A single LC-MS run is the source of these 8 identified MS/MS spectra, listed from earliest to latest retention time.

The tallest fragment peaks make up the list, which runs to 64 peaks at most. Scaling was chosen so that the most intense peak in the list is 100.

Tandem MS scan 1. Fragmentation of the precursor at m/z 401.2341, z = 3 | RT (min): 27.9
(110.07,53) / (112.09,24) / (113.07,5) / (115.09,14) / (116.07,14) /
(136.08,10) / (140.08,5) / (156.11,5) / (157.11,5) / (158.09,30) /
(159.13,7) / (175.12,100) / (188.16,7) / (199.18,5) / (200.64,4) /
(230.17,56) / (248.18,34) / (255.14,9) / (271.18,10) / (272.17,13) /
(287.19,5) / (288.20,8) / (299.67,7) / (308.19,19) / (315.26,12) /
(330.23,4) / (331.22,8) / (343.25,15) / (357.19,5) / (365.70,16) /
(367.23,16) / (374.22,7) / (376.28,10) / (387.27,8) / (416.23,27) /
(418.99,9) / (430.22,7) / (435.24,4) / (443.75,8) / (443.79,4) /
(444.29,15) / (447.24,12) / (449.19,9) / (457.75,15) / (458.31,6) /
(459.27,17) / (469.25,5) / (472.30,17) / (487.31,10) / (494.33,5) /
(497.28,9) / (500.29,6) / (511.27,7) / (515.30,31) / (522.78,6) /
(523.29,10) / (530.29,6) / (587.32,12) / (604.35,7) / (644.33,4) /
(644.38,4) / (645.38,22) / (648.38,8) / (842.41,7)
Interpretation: (+229.16)-IEDRGNLR
Probability: 0.99
Mass error: +2.2 ppm
Precursor neutral mass: 1200.680 Da
Assignments:
(110.07,53) [?] / (112.09,24) [Imm-R-17] / (113.07,5) [?] / (115.09,14) [?] / (116.07,14) [?] /
(136.08,10) [?] / (140.08,5) [?] / (156.11,5) [?] / (157.11,5) [y1-18] / (158.09,30) [y1-17] /
(159.13,7) [?] / (175.12,100) [y1] / (188.16,7) [?] / (199.18,5) [?] / (200.64,4) [?] /
(230.17,56) [whole tag] / (248.18,34) [?] / (255.14,9) [?] / (271.18,10) [y2-17] / (272.17,13) [?] /
(287.19,5) [?] / (288.20,8) [y2] / (299.67,7) [y5-17^2] / (308.19,19) [y5^2] / (315.26,12) [a1] /
(330.23,4) [?] / (331.22,8) [?] / (343.25,15) [b1] / (357.19,5) [y6-17^2] / (365.70,16) [y6^2] /
(367.23,16) [?] / (374.22,7) [?] / (376.28,10) [?] / (387.27,8) [?] / (416.23,27) [?] /
(418.99,9) [?] / (430.22,7) [y7^2] / (435.24,4) [?] / (443.75,8) [?] / (443.79,4) [?] /
(444.29,15) [?] / (447.24,12) [?] / (449.19,9) [?] / (457.75,15) [b6^2] / (458.31,6) [?] /
(459.27,17) [y4] / (469.25,5) [?] / (472.30,17) [b2] / (487.31,10) [?] / (494.33,5) [?] /
(497.28,9) [?] / (500.29,6) [?] / (511.27,7) [?] / (515.30,31) [?] / (522.78,6) [?] /
(523.29,10) [?] / (530.29,6) [?] / (587.32,12) [b3] / (604.35,7) [?] / (644.33,4) [?] /
(644.38,4) [?] / (645.38,22) [?] / (648.38,8) [?] / (842.41,7) [y7-17]

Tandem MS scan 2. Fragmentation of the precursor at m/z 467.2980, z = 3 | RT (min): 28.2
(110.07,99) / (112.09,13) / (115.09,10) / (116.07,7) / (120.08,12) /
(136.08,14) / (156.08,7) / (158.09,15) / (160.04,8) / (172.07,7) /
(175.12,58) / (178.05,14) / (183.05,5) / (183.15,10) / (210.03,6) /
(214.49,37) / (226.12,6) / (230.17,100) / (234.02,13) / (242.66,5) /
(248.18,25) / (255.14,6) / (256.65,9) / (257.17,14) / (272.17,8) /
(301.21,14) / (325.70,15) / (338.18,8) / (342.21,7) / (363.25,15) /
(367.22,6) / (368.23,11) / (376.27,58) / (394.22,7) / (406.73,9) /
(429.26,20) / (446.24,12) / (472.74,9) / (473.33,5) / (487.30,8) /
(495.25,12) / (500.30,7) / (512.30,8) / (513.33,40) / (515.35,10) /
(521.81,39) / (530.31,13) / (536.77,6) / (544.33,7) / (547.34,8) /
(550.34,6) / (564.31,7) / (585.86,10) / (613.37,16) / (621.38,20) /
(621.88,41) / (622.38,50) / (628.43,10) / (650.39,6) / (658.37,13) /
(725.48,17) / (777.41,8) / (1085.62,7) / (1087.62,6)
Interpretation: (+229.16)-AQTQPLRK(+229.16)
Probability: 0.98
Mass error: +0.6 ppm
Precursor neutral mass: 1398.872 Da
Assignments:
(110.07,99) [?] / (112.09,13) [Imm-R-17] / (115.09,10) [?] / (116.07,7) [?] / (120.08,12) [?] /
(136.08,14) [?] / (156.08,7) [?] / (158.09,15) [?] / (160.04,8) [?] / (172.07,7) [?] /
(175.12,58) [?] / (178.05,14) [?] / (183.05,5) [?] / (183.15,10) [?] / (210.03,6) [?] /
(214.49,37) [?] / (226.12,6) [?] / (230.17,100) [whole tag] / (234.02,13) [?] / (242.66,5) [?] /
(248.18,25) [?] / (255.14,6) [?] / (256.65,9) [?] / (257.17,14) [?] / (272.17,8) [?] /
(301.21,14) [b1] / (325.70,15) [?] / (338.18,8) [?] / (342.21,7) [?] / (363.25,15) [y4-17^2] /
(367.22,6) [?] / (368.23,11) [?] / (376.27,58) [y1] / (394.22,7) [?] / (406.73,9) [?] /
(429.26,20) [b2] / (446.24,12) [?] / (472.74,9) [?] / (473.33,5) [?] / (487.30,8) [?] /
(495.25,12) [?] / (500.30,7) [?] / (512.30,8) [b3-18] / (513.33,40) [?] / (515.35,10) [y2-17] /
(521.81,39) [?] / (530.31,13) [b3] / (536.77,6) [?] / (544.33,7) [?] / (547.34,8) [?] /
(550.34,6) [y7^2] / (564.31,7) [?] / (585.86,10) [?] / (613.37,16) [?] / (621.38,20) [?] /
(621.88,41) [?] / (622.38,50) [?] / (628.43,10) [y3-17] / (650.39,6) [?] / (658.37,13) [b4] /
(725.48,17) [y4-17] / (777.41,8) [?] / (1085.62,7) [?] / (1087.62,6) [?]

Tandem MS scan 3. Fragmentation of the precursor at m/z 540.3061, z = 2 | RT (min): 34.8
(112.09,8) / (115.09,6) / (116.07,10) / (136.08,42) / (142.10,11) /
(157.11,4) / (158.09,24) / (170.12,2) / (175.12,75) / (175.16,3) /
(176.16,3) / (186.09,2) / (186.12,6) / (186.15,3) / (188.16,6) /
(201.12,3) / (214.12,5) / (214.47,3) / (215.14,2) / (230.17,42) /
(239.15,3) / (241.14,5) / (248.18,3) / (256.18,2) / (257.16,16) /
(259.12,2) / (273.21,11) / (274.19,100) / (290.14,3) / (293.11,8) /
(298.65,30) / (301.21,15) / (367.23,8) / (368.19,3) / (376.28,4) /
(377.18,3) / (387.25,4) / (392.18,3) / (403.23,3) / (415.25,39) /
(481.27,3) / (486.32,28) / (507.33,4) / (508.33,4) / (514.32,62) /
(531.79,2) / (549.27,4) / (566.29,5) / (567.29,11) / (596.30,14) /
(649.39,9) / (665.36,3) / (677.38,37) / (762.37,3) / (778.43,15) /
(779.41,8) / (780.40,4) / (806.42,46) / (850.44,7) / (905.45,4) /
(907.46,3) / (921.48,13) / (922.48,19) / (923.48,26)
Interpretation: (+229.16)-ANVYEVR
Probability: 0.99
Mass error: +0.2 ppm
Precursor neutral mass: 1078.598 Da
Assignments:
(112.09,8) [Imm-R-17] / (115.09,6) [?] / (116.07,10) [?] / (136.08,42) [Imm-Y] / (142.10,11) [?] /
(157.11,4) [y1-18] / (158.09,24) [y1-17] / (170.12,2) [?] / (175.12,75) [y1] / (175.16,3) [?] /
(176.16,3) [?] / (186.09,2) [?] / (186.12,6) [internal NV-28] / (186.15,3) [?] / (188.16,6) [?] /
(201.12,3) [?] / (214.12,5) [internal NV] / (214.47,3) [?] / (215.14,2) [?] / (230.17,42) [whole tag] /
(239.15,3) [?] / (241.14,5) [?] / (248.18,3) [?] / (256.18,2) [y2-18] / (257.16,16) [y2-17] /
(259.12,2) [?] / (273.21,11) [a1] / (274.19,100) [y2] / (290.14,3) [?] / (293.11,8) [internal YE] /
(298.65,30) [?] / (301.21,15) [b1] / (367.23,8) [?] / (368.19,3) [?] / (376.28,4) [?] /
(377.18,3) [internal NVY] / (387.25,4) [a2] / (392.18,3) [internal VYE] / (403.23,3) [y3] / (415.25,39) [b2] /
(481.27,3) [?] / (486.32,28) [a3] / (507.33,4) [?] / (508.33,4) [?] / (514.32,62) [b3] /
(531.79,2) [precursor-17^2] / (549.27,4) [y4-17] / (566.29,5) [y4] / (567.29,11) [?] / (596.30,14) [?] /
(649.39,9) [a4] / (665.36,3) [y5] / (677.38,37) [b4] / (762.37,3) [y6-17] / (778.43,15) [a5] /
(779.41,8) [y6] / (780.40,4) [?] / (806.42,46) [b5] / (850.44,7) [?] / (905.45,4) [?] /
(907.46,3) [?] / (921.48,13) [?] / (922.48,19) [?] / (923.48,26) [?]

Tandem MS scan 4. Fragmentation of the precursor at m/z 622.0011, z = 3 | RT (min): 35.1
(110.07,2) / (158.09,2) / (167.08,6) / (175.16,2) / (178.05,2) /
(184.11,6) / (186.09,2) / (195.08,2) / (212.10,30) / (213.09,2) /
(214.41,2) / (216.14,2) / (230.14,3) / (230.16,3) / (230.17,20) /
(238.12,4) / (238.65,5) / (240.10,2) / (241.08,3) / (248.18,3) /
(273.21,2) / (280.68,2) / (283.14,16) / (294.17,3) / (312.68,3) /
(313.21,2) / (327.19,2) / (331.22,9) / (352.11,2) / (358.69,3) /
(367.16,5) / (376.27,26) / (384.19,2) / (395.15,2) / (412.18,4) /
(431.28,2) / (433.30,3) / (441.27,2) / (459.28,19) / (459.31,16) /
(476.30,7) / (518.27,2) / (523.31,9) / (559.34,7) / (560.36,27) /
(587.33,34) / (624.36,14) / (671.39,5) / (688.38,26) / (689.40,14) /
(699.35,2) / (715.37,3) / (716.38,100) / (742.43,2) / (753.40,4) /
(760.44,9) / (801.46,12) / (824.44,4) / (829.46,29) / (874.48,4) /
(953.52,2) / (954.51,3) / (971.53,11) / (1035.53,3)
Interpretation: (+229.16)-TQQEIPNAETM(+15.99)K(+229.16)
Probability: 0.99
Mass error: +0.1 ppm
Precursor neutral mass: 1862.981 Da
Assignments:
(110.07,2) [?] / (158.09,2) [internal NA-28] / (167.08,6) [?] / (175.16,2) [?] / (178.05,2) [?] /
(184.11,6) [internal PN-28] / (186.09,2) [internal NA] / (195.08,2) [?] / (212.10,30) [internal PN] / (213.09,2) [?] /
(214.41,2) [?] / (216.14,2) [?] / (230.14,3) [?] / (230.16,3) [?] / (230.17,20) [whole tag] /
(238.12,4) [?] / (238.65,5) [?] / (240.10,2) [?] / (241.08,3) [?] / (248.18,3) [?] /
(273.21,2) [?] / (280.68,2) [y3-64^2] / (283.14,16) [internal PNA] / (294.17,3) [?] / (312.68,3) [y3^2] /
(313.21,2) [?] / (327.19,2) [?] / (331.22,9) [b1] / (352.11,2) [?] / (358.69,3) [?] /
(367.16,5) [?] / (376.27,26) [y1] / (384.19,2) [?] / (395.15,2) [?] / (412.18,4) [internal PNAE] /
(431.28,2) [a2] / (433.30,3) [?] / (441.27,2) [b2-18] / (459.28,19) [b2] / (459.31,16) [y2-64] /
(476.30,7) [?] / (518.27,2) [y7^2] / (523.31,9) [y2] / (559.34,7) [a3] / (560.36,27) [y3-64] /
(587.33,34) [b3] / (624.36,14) [y3] / (671.39,5) [?] / (688.38,26) [a4] / (689.40,14) [?] /
(699.35,2) [b4-17] / (715.37,3) [?] / (716.38,100) [b4] / (742.43,2) [?] / (753.40,4) [y4] /
(760.44,9) [y5-64] / (801.46,12) [a5] / (824.44,4) [y5] / (829.46,29) [b5] / (874.48,4) [y6-64] /
(953.52,2) [?] / (954.51,3) [?] / (971.53,11) [y7-64] / (1035.53,3) [y7]

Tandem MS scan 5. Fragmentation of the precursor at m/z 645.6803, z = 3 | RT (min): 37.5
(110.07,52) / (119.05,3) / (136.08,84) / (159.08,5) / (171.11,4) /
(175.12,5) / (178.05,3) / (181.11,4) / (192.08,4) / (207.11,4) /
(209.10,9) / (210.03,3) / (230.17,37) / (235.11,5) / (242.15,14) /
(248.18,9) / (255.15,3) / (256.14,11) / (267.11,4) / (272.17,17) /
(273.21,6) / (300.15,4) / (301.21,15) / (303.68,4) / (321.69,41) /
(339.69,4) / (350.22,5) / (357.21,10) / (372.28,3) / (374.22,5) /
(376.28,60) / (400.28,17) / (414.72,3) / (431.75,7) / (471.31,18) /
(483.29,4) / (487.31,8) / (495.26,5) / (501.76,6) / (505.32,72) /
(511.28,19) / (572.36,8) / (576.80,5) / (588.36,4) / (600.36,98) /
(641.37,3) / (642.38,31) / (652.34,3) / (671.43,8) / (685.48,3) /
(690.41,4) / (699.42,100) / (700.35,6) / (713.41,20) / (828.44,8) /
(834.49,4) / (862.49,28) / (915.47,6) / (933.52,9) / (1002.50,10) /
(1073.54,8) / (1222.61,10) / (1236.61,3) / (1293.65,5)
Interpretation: (+229.16)-AVAEVYASSDAHEK(+229.16)
Probability: 0.99
Mass error: +2.0 ppm
Precursor neutral mass: 1934.019 Da
Assignments:
(110.07,52) [Imm-H] / (119.05,3) [?] / (136.08,84) [Imm-Y] / (159.08,5) [internal AS] / (171.11,4) [internal VA] /
(175.12,5) [?] / (178.05,3) [?] / (181.11,4) [internal AH-28] / (192.08,4) [?] / (207.11,4) [internal YA-28] /
(209.10,9) [internal AH] / (210.03,3) [?] / (230.17,37) [whole tag] / (235.11,5) [internal YA] / (242.15,14) [?] /
(248.18,9) [?] / (255.15,3) [?] / (256.14,11) [?] / (267.11,4) [internal HE] / (272.17,17) [?] /
(273.21,6) [a1] / (300.15,4) [internal VAE] / (301.21,15) [b1] / (303.68,4) [?] / (321.69,41) [y3^2] /
(339.69,4) [?] / (350.22,5) [?] / (357.21,10) [y4^2] / (372.28,3) [a2] / (374.22,5) [?] /
(376.28,60) [y1] / (400.28,17) [b2] / (414.72,3) [y5^2] / (431.75,7) [?] / (471.31,18) [b3] /
(483.29,4) [?] / (487.31,8) [y2-18] / (495.26,5) [?] / (501.76,6) [y7^2] / (505.32,72) [y2] /
(511.28,19) [?] / (572.36,8) [a4] / (576.80,5) [?] / (588.36,4) [?] / (600.36,98) [b4] /
(641.37,3) [?] / (642.38,31) [y3] / (652.34,3) [?] / (671.43,8) [a5] / (685.48,3) [?] /
(690.41,4) [?] / (699.42,100) [b5] / (700.35,6) [?] / (713.41,20) [y4] / (828.44,8) [y5] /
(834.49,4) [a6] / (862.49,28) [b6] / (915.47,6) [y6] / (933.52,9) [b7] / (1002.50,10) [y7] /
(1073.54,8) [y8] / (1222.61,10) [b10] / (1236.61,3) [y9] / (1293.65,5) [b11]

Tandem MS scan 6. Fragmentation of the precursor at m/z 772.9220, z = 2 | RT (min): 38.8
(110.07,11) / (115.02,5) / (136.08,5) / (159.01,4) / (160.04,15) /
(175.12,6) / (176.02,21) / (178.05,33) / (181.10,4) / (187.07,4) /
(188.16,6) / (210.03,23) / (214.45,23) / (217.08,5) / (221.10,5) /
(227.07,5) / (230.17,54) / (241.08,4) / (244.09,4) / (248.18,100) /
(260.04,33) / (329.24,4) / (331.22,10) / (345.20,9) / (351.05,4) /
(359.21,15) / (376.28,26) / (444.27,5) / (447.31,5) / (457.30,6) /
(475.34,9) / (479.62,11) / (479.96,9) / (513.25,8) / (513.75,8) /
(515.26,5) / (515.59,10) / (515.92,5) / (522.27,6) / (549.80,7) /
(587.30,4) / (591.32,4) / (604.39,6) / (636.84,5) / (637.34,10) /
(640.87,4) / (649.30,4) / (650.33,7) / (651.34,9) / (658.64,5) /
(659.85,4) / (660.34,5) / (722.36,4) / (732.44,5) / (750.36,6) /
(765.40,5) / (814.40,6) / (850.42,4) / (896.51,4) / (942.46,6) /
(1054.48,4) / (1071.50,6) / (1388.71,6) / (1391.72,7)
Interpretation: (+229.16)-EYQYQEVK(+229.16)
Probability: 0.90
Mass error: +0.4 ppm
Precursor neutral mass: 1543.829 Da
Assignments:
(110.07,11) [?] / (115.02,5) [?] / (136.08,5) [Imm-Y] / (159.01,4) [?] / (160.04,15) [?] /
(175.12,6) [?] / (176.02,21) [?] / (178.05,33) [?] / (181.10,4) [?] / (187.07,4) [?] /
(188.16,6) [?] / (210.03,23) [?] / (214.45,23) [?] / (217.08,5) [?] / (221.10,5) [?] /
(227.07,5) [?] / (230.17,54) [whole tag] / (241.08,4) [?] / (244.09,4) [?] / (248.18,100) [?] /
(260.04,33) [?] / (329.24,4) [?] / (331.22,10) [a1] / (345.20,9) [?] / (351.05,4) [?] /
(359.21,15) [b1] / (376.28,26) [y1] / (444.27,5) [?] / (447.31,5) [?] / (457.30,6) [?] /
(475.34,9) [y2] / (479.62,11) [?] / (479.96,9) [?] / (513.25,8) [?] / (513.75,8) [?] /
(515.26,5) [?] / (515.59,10) [?] / (515.92,5) [?] / (522.27,6) [b2] / (549.80,7) [?] /
(587.30,4) [?] / (591.32,4) [?] / (604.39,6) [y3] / (636.84,5) [?] / (637.34,10) [?] /
(640.87,4) [?] / (649.30,4) [?] / (650.33,7) [b3] / (651.34,9) [?] / (658.64,5) [?] /
(659.85,4) [?] / (660.34,5) [?] / (722.36,4) [?] / (732.44,5) [y4] / (750.36,6) [?] /
(765.40,5) [?] / (814.40,6) [?] / (850.42,4) [?] / (896.51,4) [?] / (942.46,6) [?] /
(1054.48,4) [?] / (1071.50,6) [?] / (1388.71,6) [?] / (1391.72,7) [?]

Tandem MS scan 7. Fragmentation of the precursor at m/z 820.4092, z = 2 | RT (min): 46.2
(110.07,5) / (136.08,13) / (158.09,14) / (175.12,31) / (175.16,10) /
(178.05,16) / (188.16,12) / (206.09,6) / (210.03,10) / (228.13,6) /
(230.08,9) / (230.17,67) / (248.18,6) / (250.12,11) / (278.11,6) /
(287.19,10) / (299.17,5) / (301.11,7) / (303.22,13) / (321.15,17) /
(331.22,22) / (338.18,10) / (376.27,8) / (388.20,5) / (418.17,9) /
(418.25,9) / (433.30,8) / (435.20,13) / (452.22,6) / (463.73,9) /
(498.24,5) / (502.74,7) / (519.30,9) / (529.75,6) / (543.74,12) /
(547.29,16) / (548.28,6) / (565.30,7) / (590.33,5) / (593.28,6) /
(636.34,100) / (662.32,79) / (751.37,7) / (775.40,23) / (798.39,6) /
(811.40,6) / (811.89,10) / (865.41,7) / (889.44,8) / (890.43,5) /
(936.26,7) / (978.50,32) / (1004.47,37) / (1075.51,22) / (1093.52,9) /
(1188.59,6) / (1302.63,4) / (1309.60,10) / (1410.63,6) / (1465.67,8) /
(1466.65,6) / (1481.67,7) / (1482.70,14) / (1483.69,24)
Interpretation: (+229.16)-TSEDINDALNYR
Probability: 0.99
Mass error: -0.8 ppm
Precursor neutral mass: 1638.804 Da
Assignments:
(110.07,5) [?] / (136.08,13) [Imm-Y] / (158.09,14) [y1-17] / (175.12,31) [y1] / (175.16,10) [?] /
(178.05,16) [?] / (188.16,12) [?] / (206.09,6) [?] / (210.03,10) [?] / (228.13,6) [internal IN] /
(230.08,9) [internal ND] / (230.17,67) [whole tag] / (248.18,6) [?] / (250.12,11) [internal NY-28] / (278.11,6) [internal NY] /
(287.19,10) [?] / (299.17,5) [internal ALN] / (301.11,7) [internal NDA] / (303.22,13) [a1] / (321.15,17) [y2-17] /
(331.22,22) [b1] / (338.18,10) [y2] / (376.27,8) [?] / (388.20,5) [?] / (418.17,9) [?] /
(418.25,9) [b2] / (433.30,8) [?] / (435.20,13) [y3-17] / (452.22,6) [y3] / (463.73,9) [?] /
(498.24,5) [?] / (502.74,7) [?] / (519.30,9) [a3] / (529.75,6) [?] / (543.74,12) [?] /
(547.29,16) [b3] / (548.28,6) [y4-17] / (565.30,7) [y4] / (590.33,5) [?] / (593.28,6) [?] /
(636.34,100) [y5] / (662.32,79) [b4] / (751.37,7) [y6] / (775.40,23) [b5] / (798.39,6) [?] /
(811.40,6) [precursor-18^2] / (811.89,10) [precursor-17^2] / (865.41,7) [y7] / (889.44,8) [b6] / (890.43,5) [?] /
(936.26,7) [?] / (978.50,32) [y8] / (1004.47,37) [b7] / (1075.51,22) [b8] / (1093.52,9) [y9] /
(1188.59,6) [b9] / (1302.63,4) [b10] / (1309.60,10) [y11] / (1410.63,6) [?] / (1465.67,8) [?] /
(1466.65,6) [?] / (1481.67,7) [?] / (1482.70,14) [?] / (1483.69,24) [?]

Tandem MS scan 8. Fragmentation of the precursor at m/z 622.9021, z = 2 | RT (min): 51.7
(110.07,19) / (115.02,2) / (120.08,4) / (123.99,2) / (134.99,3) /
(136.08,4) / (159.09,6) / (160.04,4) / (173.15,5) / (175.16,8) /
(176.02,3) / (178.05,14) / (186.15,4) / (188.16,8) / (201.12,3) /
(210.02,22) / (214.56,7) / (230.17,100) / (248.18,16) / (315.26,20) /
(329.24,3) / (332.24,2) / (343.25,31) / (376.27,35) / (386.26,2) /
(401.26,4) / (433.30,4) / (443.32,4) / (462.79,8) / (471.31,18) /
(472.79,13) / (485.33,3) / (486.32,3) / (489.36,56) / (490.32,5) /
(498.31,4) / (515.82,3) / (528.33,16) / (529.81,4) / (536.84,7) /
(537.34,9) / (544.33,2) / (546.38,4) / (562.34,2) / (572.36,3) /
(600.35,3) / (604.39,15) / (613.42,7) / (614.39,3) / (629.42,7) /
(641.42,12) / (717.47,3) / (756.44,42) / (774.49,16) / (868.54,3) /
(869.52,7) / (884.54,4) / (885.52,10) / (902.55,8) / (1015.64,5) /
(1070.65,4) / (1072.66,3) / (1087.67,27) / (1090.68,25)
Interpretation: (+229.16)-LQGIDLK(+229.16)
Probability: 0.99
Mass error: -0.7 ppm
Precursor neutral mass: 1243.790 Da
Assignments:
(110.07,19) [?] / (115.02,2) [?] / (120.08,4) [?] / (123.99,2) [?] / (134.99,3) [?] /
(136.08,4) [?] / (159.09,6) [?] / (160.04,4) [?] / (173.15,5) [?] / (175.16,8) [?] /
(176.02,3) [?] / (178.05,14) [?] / (186.15,4) [?] / (188.16,8) [?] / (201.12,3) [?] /
(210.02,22) [?] / (214.56,7) [?] / (230.17,100) [whole tag] / (248.18,16) [?] / (315.26,20) [a1] /
(329.24,3) [?] / (332.24,2) [?] / (343.25,31) [b1] / (376.27,35) [y1] / (386.26,2) [?] /
(401.26,4) [?] / (433.30,4) [?] / (443.32,4) [a2] / (462.79,8) [?] / (471.31,18) [b2] /
(472.79,13) [?] / (485.33,3) [?] / (486.32,3) [?] / (489.36,56) [y2] / (490.32,5) [?] /
(498.31,4) [?] / (515.82,3) [?] / (528.33,16) [b3] / (529.81,4) [?] / (536.84,7) [?] /
(537.34,9) [?] / (544.33,2) [?] / (546.38,4) [?] / (562.34,2) [?] / (572.36,3) [?] /
(600.35,3) [?] / (604.39,15) [y3] / (613.42,7) [a4] / (614.39,3) [precursor-17^2] / (629.42,7) [?] /
(641.42,12) [b4] / (717.47,3) [y4] / (756.44,42) [b5] / (774.49,16) [y5] / (868.54,3) [?] /
(869.52,7) [b6] / (884.54,4) [y6-18] / (885.52,10) [y6-17] / (902.55,8) [y6] / (1015.64,5) [?] /
(1070.65,4) [?] / (1072.66,3) [?] / (1087.67,27) [?] / (1090.68,25) [?]

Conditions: Proteolytic enzyme: trypsin.